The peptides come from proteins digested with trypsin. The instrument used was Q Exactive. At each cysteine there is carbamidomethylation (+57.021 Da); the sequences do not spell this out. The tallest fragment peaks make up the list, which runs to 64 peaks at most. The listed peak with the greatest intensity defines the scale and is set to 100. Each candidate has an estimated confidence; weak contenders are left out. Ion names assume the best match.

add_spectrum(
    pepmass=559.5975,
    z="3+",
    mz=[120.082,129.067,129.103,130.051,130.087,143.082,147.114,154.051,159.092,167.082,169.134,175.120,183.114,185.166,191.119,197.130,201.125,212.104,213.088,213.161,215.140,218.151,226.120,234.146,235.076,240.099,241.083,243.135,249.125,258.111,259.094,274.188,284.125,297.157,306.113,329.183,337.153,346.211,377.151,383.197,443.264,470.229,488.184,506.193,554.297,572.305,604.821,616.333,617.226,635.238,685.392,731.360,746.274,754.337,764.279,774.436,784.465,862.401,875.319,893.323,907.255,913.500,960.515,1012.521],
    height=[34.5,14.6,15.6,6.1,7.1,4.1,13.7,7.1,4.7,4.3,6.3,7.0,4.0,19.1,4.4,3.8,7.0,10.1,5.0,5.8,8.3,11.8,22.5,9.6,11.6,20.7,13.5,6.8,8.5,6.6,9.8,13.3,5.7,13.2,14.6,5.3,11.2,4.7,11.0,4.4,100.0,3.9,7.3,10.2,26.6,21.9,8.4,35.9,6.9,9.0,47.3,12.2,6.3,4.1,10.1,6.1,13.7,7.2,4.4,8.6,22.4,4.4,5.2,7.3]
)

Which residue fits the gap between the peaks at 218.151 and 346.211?
That is a gap of 128.060, so it matches glutamine (Q) (residue mass 128.059).

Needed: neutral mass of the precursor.
Using (m/z − 1.00728) × 3, the mass is 1675.771 Da.

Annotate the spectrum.
147.11  y1
218.15  y2
346.21  y3
443.26  y4
572.31  y5
685.39  y6
784.47  y7
913.50  y8
235.08  b2
306.11  b3
377.15  b4
506.19  b5
635.24  b6
764.28  b7
893.32  b8
129.10  y1-H2O
130.09  y1-NH3
201.13  y2-NH3
329.18  y3-NH3
554.30  y5-H2O
488.18  b5-H2O
617.23  b6-H2O
746.27  b7-H2O
875.32  b8-H2O
143.08  int. AA
185.17  int. VI-CO
213.16  int. VI
215.14  int. IE-CO
226.12  int. PQ
241.08  int. EE-H2O
243.14  int. IE
259.09  int. EE
297.16  int. PQA

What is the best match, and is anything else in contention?
SM(ox)AAEEEEVIEPQAK
Confidence: 99%